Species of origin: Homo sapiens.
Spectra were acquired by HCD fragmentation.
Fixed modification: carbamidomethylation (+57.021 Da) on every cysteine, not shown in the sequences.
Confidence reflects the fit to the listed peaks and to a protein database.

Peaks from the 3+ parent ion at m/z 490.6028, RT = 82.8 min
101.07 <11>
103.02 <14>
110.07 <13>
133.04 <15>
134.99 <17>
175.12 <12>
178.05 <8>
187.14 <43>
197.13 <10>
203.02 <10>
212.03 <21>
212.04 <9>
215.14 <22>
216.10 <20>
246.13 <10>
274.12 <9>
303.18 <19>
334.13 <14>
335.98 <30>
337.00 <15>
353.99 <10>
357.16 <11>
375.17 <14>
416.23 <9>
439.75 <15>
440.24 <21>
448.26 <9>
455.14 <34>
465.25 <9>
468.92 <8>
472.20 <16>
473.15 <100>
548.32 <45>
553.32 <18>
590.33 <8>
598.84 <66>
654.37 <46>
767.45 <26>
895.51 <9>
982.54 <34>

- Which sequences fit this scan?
  CITLSQLTLHQR [high]

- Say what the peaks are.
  [(175.12, "y1"), (303.18, "y2"), (440.24, "y3"), (553.32, "y4"), (654.37, "y5"), (767.45, "y6"), (895.51, "y7"), (448.26, "y7 2+"), (982.54, "y8"), (548.32, "y9 2+"), (598.84, "y10 2+"), (274.12, "b2"), (375.17, "b3"), (439.75, "y7-NH3 2+"), (590.33, "y10-NH3 2+"), (357.16, "b3-H2O"), (133.04, "a1"), (246.13, "a2"), (187.14, "internal IT-CO"), (197.13, "internal IT-H2O"), (215.14, "internal IT"), (216.10, "internal SQ"), (101.07, "imm Q"), (110.07, "imm H")]